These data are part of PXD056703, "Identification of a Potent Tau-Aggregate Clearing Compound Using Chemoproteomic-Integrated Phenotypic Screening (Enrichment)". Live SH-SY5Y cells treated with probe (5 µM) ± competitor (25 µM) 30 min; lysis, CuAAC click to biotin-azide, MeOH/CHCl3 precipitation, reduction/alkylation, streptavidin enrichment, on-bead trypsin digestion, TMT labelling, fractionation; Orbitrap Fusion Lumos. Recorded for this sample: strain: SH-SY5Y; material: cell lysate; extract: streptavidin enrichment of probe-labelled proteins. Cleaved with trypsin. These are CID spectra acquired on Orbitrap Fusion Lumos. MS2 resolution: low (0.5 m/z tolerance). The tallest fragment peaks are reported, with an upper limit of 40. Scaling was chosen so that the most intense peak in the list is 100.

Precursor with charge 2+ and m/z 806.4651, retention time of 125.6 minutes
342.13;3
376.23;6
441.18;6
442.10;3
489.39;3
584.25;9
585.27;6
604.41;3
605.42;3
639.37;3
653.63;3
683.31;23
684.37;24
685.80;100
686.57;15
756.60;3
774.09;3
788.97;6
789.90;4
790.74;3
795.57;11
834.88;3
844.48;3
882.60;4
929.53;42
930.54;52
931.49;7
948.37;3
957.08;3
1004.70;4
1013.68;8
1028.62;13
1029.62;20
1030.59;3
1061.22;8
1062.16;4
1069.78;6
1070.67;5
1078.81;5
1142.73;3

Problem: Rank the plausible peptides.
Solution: LEPMIVPDLDLK[TMT6plex]
Estimated confidence: 99%

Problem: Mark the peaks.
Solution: y1 = 376.23, y2 = 489.39, b5 = 584.25, y3 = 604.41, b6 = 683.31, y10^2 = 685.80, y6 = 929.53, y7 = 1028.62

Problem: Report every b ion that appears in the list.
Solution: b5 and b6.

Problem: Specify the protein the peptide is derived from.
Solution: SEC23-interacting protein (SEC23IP, Q9Y6Y8), residues 831 to 842.

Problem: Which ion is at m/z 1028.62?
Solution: The ion at m/z 1028.62 is y7, corresponding to the last 7 residues (VPDLDLK), charge 1+.

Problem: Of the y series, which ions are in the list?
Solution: y1, y2, y3, y6, y7 and y10.